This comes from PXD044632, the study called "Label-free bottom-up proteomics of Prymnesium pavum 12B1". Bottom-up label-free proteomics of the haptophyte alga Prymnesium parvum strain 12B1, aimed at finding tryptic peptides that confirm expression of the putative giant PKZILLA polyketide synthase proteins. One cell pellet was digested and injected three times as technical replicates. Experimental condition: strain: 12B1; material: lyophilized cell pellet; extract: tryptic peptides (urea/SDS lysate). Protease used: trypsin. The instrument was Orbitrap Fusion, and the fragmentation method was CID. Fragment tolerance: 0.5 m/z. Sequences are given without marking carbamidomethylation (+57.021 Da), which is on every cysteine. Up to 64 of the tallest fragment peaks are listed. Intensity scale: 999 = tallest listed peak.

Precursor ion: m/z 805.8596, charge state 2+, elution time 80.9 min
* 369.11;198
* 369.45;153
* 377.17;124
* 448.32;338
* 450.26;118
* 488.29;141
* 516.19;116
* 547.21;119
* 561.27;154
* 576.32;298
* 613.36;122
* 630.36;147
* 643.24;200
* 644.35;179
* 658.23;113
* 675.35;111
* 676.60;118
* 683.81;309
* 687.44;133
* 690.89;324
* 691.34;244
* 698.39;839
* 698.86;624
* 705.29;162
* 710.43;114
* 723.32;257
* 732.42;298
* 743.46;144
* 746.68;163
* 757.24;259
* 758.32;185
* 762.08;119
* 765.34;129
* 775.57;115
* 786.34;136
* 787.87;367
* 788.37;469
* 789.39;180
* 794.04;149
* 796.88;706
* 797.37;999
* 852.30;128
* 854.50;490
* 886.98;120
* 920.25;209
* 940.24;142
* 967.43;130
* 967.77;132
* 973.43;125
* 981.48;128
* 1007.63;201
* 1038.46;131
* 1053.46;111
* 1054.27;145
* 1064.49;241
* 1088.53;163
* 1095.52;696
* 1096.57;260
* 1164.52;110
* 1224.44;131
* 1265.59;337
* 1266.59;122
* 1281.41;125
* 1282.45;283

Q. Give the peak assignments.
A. y4 at 448.32, y5 +I at 561.27, y6 +D at 676.60, y9 +TVM at 1007.63, y10 +G at 1064.49, y11 +C at 1224.44, y13²⁺ +VG at 690.89, b5 at 547.21, b7 +GT at 705.29, b7-H2O at 687.44, a6 at 576.32, prec-H2O²⁺ at 796.88

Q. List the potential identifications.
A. {"VMVGCGTVMDIDDAK": "99%"}

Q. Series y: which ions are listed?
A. y4, y5, y6, y9, y10, y11 and y13.

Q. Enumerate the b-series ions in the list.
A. b5 and b7.